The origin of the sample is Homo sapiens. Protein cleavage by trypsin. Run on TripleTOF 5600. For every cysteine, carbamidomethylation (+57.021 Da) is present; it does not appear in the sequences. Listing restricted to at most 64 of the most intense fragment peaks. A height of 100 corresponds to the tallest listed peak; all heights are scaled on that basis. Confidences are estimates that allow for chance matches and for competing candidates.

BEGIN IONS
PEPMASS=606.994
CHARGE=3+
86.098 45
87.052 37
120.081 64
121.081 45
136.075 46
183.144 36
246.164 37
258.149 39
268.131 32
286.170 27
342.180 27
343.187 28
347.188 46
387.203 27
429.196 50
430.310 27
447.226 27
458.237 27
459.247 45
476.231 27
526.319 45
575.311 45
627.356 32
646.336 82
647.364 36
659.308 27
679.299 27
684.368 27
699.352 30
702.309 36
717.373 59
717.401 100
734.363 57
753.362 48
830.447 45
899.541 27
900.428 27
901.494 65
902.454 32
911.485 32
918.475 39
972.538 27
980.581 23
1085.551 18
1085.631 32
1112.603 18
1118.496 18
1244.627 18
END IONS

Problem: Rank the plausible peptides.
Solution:
1) AGYTPIMLAALAAVEAEK (prob. 99%)

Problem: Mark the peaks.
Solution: 347.19 (y3+ +AEK), 476.23 (y4+ +E), 575.31 (y5+ +V), 646.34 (y6+ +A), 717.37 (y7+ +A), 830.45 (y8+ +L), 901.49 (y9+ +A), 972.54 (y10+ +A), 1085.63 (y11+ +L), 734.36 (b7+), 918.48 (b9+ +LA), 258.15 (y2-H2O+), 699.35 (y7-H2O+), 342.18 (int. PIM), 387.20 (int. MLAA), 429.20 (int. VEAE), 86.10 (immonium L/I), 136.08 (immonium Y)

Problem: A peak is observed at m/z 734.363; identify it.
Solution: m/z 734.363 is labelled b7+, which refers to the first 7 residues (AGYTPIM), charge 1+.

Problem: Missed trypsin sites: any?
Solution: No site was missed.

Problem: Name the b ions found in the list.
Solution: b7 and b9.